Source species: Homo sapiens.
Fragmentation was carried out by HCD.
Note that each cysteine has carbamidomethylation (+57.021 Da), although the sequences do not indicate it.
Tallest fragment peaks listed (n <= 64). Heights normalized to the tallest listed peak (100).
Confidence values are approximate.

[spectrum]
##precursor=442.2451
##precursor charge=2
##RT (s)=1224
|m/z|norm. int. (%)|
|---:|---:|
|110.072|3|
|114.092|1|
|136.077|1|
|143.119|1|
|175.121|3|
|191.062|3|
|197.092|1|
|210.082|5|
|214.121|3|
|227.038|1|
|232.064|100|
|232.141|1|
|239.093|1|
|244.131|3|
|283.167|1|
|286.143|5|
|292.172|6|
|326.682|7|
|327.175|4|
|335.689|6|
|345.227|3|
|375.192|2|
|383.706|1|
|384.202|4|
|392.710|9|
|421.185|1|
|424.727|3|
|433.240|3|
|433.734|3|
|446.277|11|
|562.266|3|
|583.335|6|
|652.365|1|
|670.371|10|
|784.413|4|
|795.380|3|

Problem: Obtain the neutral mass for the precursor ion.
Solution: (m/z − 1.00728) × 2 = 882.476 Da.

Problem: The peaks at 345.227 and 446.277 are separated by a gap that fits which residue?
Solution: For a gap of 101.050, the match is threonine (T), with residue mass 101.048.

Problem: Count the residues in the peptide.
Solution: Residue count: 8.

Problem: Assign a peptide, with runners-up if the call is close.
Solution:
- VNSHTIGR (prob. 0.99)

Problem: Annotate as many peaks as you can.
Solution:
y(1) 175.121
y(2) 232.141
y(3) 345.227
y(4) 446.277
y(5) 583.335
y(5)(2+) 292.172
y(6) 670.371
y(6)(2+) 335.689
y(7) 784.413
y(7)(2+) 392.710
b(2) 214.121
y(5)-18(2+) 283.167
y(6)-18 652.365
y(6)-18(2+) 326.682
y(6)-17(2+) 327.175
y(7)-18(2+) 383.706
b(2)-17 197.092
b(4)-17 421.185
precursor-18(2+) 433.240
precursor-17(2+) 433.734
Imm-H 110.072

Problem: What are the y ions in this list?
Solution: y1, y2, y3, y4, y5, y6 and y7.

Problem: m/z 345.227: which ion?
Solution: You are looking at y(3) at m/z 345.227, which corresponds to the last 3 residues (IGR), charge 1+.

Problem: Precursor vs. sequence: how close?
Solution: Calculated m/z 442.2409 implies an error of +9.6 ppm.

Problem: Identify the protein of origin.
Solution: Protein-glutamine gamma-glutamyltransferase E (TGM3, Q08188), residues 414 to 421.